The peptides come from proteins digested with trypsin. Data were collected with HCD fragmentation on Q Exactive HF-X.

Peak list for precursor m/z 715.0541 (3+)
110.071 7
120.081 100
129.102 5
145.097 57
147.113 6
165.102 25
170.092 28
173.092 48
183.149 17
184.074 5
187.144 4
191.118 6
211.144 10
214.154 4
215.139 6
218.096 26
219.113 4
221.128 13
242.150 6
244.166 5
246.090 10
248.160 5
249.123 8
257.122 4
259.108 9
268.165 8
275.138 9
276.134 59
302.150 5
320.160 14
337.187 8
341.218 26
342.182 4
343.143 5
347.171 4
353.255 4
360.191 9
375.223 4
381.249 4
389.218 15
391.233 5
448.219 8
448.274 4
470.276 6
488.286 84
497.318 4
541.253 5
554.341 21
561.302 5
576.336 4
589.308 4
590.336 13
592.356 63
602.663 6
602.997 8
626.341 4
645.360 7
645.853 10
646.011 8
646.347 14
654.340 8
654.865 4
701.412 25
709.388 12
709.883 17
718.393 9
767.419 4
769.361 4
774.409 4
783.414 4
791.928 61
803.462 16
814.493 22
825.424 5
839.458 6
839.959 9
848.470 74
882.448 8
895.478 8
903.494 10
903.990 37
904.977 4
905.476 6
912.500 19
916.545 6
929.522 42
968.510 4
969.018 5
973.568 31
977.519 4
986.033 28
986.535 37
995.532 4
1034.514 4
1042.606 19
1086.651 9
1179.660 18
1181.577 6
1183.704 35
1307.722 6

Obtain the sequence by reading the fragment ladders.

In neutral form, the 3+ precursor at m/z 715.0541 has a mass of 2142.140 Da.

Reading from the C-terminal end, the y series starts at water plus a proton (19.018):
y1 147.113: +128.095 = K
y2 244.166: +97.053 = P
y3 341.218: +97.052 = P
y4 497.318: +156.100 = R
y5 554.341: +57.023 = G
y6 701.412: +147.071 = F
y7 814.493: +113.081 = L/I
y8 929.522: +115.029 = D
y9 1042.606: +113.084 = L/I
y10 1179.660: +137.054 = H
y11 1307.722: +128.062 = Q
What remains between the final y ion and the whole peptide (MH+)? 835.43 = residues left unassigned

b ions in order from the N-terminus, measured from a proton (1.007):
b2 173.092: +172.085 = a mass that would fit A + T
b3 320.160: +147.068 = F
b4 448.219: +128.059 = Q
b5 561.302: +113.083 = L/I

The complement of y 1307.722 lies 275.13 from b 561.302: a mass that would fit F + Q, or K + M(+15.99)

Sequence with mass gaps: <172.085>FQL<275.13>QHLDLFGRPPK. Read L as L or I.

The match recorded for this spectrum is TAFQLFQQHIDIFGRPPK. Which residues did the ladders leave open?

172.085: TA, 172.085 by calculation
275.13: FQ, 275.127 by calculation
Total: 2142.137 Da calculated, 2142.140 Da from the precursor.

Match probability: 0.99
Fragment matches: 110.071 is imm H, 120.081 is imm F, 129.102 is y1-H2O, 145.097 is a2, 147.113 is y1, 173.092 is b2, 191.118 is int(AF-CO), 214.154 is int(QL-CO), 219.113 is int(AF), 242.150 is int(QL), 244.166 is y2, 257.122 is int(QQ), 276.134 is int(FQ), 302.150 is b3-H2O, 320.160 is b3, 341.218 is y3, 347.171 is int(AFQ), 389.218 is int(FQL), 448.219 is b4, 497.318 is y4, 541.253 is int(FQQH), 554.341 is y5, 561.302 is b5, 590.336 is y10^2, 645.360 is y11-H2O^2, 645.853 is y11-NH3^2, 701.412 is y6, 709.883 is y12-NH3^2, 718.393 is y12^2, 783.414 is y13-NH3^2, 791.928 is y13^2, 814.493 is y7, 839.458 is y14-H2O^2, 839.959 is y14-NH3^2, 848.470 is y14^2, 903.494 is y15-H2O^2, 903.990 is y15-NH3^2, 912.500 is y15^2, 929.522 is y8, 977.519 is y16-NH3^2, 986.033 is y16^2, 986.535 is y16^2 iso1, 1042.606 is y9, 1179.660 is y10, 1307.722 is y11